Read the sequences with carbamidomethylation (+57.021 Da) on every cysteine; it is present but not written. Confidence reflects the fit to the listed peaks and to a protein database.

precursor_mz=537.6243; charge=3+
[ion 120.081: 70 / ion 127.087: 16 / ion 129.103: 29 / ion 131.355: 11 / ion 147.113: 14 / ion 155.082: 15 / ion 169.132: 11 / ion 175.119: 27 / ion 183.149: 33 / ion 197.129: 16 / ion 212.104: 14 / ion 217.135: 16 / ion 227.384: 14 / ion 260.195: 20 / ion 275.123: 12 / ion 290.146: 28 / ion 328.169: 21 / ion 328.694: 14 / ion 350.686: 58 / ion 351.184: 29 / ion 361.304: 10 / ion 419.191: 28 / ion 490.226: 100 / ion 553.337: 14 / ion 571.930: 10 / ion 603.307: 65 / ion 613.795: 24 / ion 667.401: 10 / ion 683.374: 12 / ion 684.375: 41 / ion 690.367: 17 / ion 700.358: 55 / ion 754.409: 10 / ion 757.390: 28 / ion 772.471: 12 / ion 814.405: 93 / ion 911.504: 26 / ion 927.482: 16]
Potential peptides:
1) LDKPVMLGGPLAEDR - 0.99
PTMs: none
Chemical formula: C70H119N19O22S
Intensity explained: 65%
Bonds covered: 10 of 14
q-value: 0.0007
Protein's organism: Escherichia coli
Observed mass: 1609.851 Da
Residues whose order the peaks leave open: L1-V5
Interpreted peaks: 127.087 int. GP-CO, 155.082 int. GP, 175.119 y1, 197.129 int. PV, 212.104 int. GGP, 290.146 y2, 328.169 int. PVM, 350.686 y6++, 419.191 y3, 490.226 y4, 553.337 b5, 603.307 y5, 683.374 y13-NH3++, 684.375 b6, 700.358 y6, 757.390 y7, 814.405 y8, 911.504 b9, 927.482 y9

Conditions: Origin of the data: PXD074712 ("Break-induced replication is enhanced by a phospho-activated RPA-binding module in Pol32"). The study covers Escherichia coli and Saccharomyces cerevisiae. Conditions of this sample: material: recombinant Trx-Pol32 RBM (aa 248-264) fusion protein expressed in E. coli; treatment: in vitro kinase reaction with TAP-tagged Rim11. Proteolysis was carried out with trypsin. These are HCD spectra acquired on Orbitrap Exploris 480.